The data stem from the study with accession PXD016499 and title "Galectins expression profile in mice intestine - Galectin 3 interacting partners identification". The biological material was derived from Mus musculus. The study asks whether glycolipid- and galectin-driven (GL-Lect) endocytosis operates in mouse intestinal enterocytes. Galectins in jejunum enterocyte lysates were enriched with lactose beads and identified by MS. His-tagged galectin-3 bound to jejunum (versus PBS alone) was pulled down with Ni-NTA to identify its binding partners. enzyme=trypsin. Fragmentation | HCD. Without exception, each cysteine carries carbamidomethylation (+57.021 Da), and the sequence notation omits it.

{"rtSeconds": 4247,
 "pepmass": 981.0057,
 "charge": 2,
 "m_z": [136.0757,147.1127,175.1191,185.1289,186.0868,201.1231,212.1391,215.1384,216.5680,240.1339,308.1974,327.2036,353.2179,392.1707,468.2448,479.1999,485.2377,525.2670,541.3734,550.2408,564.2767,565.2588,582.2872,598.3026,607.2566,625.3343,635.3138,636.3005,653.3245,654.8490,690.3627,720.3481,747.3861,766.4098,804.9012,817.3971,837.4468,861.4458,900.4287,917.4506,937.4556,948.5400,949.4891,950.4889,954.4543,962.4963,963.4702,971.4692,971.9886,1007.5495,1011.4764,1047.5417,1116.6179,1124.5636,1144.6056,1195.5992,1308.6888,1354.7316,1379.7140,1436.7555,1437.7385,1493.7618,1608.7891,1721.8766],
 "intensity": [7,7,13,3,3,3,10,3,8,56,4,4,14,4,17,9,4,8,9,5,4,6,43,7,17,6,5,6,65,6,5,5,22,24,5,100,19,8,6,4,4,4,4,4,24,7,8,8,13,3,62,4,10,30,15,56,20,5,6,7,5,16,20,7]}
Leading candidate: [Delta:H(2)C(2)]-VNIDGGAIALGHPLGASGCR - 80%
Neutral mass: 1959.997 Da
Labelled peaks: y8 817.40 | b7 653.32 | y10 1011.48 | b2 240.13 | y12 1195.60 | b6 582.29 | y11 1124.56 | y9 954.45 | b8 766.41 | y16++ 747.39 | y13 1308.69 | y17 1608.79 | b9 837.45 | y6 607.26 | b4 468.24 | y16 1493.76 | b12 1144.61 | b3 353.22 | y1 175.12 | precursor-H2O++ 971.99 | a2 212.14 | a12 1116.62 | y4 479.20 | y18++ 861.45 | b5 525.27 | y12++ 598.30 | y15 1436.76 | y18 1721.88 | y13++ 654.85 | y14 1379.71 | b6-NH3 565.26 | a7 625.33 | b7-NH3 636.30 | b7-H2O 635.31 | y7 720.35 | y14++ 690.36 | y17++ 804.90 | b14 1354.73 | y5 550.24 | y3 392.17 | b6-H2O 564.28 | AI internal 185.13 | GGA internal 186.09 | b11 1007.55